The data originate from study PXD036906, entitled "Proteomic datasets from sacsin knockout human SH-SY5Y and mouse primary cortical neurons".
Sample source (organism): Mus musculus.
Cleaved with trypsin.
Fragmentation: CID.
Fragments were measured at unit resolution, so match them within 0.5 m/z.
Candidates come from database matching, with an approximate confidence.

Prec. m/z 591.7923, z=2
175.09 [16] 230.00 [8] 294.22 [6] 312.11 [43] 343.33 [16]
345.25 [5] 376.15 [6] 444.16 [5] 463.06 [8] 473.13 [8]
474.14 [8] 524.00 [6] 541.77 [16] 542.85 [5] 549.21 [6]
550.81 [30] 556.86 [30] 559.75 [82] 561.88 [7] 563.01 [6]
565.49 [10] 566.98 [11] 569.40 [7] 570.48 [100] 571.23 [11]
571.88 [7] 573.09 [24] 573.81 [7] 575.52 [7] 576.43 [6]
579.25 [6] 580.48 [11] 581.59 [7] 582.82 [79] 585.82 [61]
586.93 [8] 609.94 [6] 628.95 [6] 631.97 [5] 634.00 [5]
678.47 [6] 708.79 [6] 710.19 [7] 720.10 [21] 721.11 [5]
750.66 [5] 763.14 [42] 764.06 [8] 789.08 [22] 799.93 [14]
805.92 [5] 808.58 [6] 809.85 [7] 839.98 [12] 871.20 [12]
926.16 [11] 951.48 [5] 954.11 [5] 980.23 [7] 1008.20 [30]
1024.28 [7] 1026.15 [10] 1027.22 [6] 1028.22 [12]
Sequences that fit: {"(+229.16)-ITEFC(+47.98)HR": "90%"}
PTMs: a TMT 6/10/11-plex tag on the N-terminus and trioxidation on C5 | Theoretical neutral mass: 1181.5702 Da | Precursor error: -0.1 ppm | Matched intensity: 27% | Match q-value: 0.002 | From protein: Protein disulfide-isomerase (P4hb, P09103) | Position in protein: 341-347
Peak labels: 175.09 -> y1, 312.11 -> y2, 444.16 -> b2, 463.06 -> y3, 573.09 -> b3, 582.82 -> prec-H2O++, 609.94 -> y4, 720.10 -> b4, 839.98 -> y6, 871.20 -> b5, 980.23 -> a6, 1008.20 -> b6